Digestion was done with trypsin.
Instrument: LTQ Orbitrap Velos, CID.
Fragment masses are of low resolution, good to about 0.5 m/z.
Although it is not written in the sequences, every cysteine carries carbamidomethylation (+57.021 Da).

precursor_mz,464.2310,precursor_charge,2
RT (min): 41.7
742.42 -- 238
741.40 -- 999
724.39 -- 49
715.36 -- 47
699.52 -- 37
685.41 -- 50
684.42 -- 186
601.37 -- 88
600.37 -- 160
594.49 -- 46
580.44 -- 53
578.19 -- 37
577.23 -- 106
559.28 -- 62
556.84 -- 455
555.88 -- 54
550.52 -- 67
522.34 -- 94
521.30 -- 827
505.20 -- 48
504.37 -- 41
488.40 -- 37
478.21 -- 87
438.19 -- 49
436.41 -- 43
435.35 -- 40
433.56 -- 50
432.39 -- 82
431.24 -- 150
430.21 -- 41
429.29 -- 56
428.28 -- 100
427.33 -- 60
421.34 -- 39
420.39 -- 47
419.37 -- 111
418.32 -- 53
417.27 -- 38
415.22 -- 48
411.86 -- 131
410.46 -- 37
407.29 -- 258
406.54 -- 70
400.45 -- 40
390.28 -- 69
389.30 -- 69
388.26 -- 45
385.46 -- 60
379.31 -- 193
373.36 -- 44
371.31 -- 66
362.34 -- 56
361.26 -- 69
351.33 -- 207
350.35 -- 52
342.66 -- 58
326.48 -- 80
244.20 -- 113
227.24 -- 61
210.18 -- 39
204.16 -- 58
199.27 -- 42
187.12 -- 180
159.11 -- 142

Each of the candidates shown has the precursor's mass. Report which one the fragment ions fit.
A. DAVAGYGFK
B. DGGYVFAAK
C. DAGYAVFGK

Answer C: DAGYAVFGK.

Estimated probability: 99%
Matched peaks:
741.40: y7
521.30: y5
407.29: b4
742.42: y7+i
351.33: y3
684.42: y6
187.12: b2
159.11: a2
244.20: b3
577.23: b6
522.34: y5+i
478.21: b5
559.28: b6-18
204.16: y2
685.41: y6+i
504.37: y5-17
578.19: b6+i